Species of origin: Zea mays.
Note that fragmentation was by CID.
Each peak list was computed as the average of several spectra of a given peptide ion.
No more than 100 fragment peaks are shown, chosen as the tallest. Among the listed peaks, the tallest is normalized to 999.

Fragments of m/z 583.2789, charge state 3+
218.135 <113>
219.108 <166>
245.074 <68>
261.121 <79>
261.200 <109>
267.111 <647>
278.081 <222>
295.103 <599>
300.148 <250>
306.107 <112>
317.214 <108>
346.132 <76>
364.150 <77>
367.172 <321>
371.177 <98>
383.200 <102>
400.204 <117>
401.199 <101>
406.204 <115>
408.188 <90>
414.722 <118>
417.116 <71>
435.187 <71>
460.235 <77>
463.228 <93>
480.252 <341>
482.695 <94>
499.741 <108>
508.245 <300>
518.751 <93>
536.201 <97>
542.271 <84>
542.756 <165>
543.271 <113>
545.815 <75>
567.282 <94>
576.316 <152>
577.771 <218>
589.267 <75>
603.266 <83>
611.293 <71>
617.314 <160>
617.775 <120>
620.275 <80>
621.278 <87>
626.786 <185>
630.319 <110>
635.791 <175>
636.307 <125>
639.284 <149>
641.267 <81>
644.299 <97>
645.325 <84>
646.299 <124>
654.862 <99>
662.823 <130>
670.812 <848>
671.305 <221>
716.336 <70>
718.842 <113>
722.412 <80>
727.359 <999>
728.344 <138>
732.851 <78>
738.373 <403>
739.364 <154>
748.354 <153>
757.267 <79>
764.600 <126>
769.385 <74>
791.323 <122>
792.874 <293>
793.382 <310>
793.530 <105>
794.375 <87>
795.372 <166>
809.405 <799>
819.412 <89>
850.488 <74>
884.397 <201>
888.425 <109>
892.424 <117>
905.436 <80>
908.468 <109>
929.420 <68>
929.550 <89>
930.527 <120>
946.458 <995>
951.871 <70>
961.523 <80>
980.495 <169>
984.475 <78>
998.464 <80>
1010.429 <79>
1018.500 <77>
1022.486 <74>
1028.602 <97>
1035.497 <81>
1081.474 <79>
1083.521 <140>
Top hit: YMLADAHHAYAESLR
Probability correct: 0.99
Next best: none in contention
Formula: C77H114N22O23S
Calculated mass: 1746.8148 Da
Bond coverage: 8 of 14
Residues whose order the peaks leave open: A4-D5, Y10-R15
Fragment matches:
a2	267.11
b2	295.10
int(LAD)	300.15
int(YAE-H2O)	346.13
int(YAE)	364.15
int(AESL)	401.20
b3	408.19
int(AYAE)	435.19
y9²⁺	542.27
y10²⁺	577.77
y11-NH3²⁺	626.79
y12²⁺	670.81
y12²⁺ 13C	671.31
y13-NH3²⁺	718.84
y13²⁺	727.36
y6	738.37
y6 13C	739.36
y14²⁺	792.87
y14²⁺ 13C	793.38
y7	809.41
y8-NH3	929.42
y8	946.46
b9	1010.43
y9	1083.52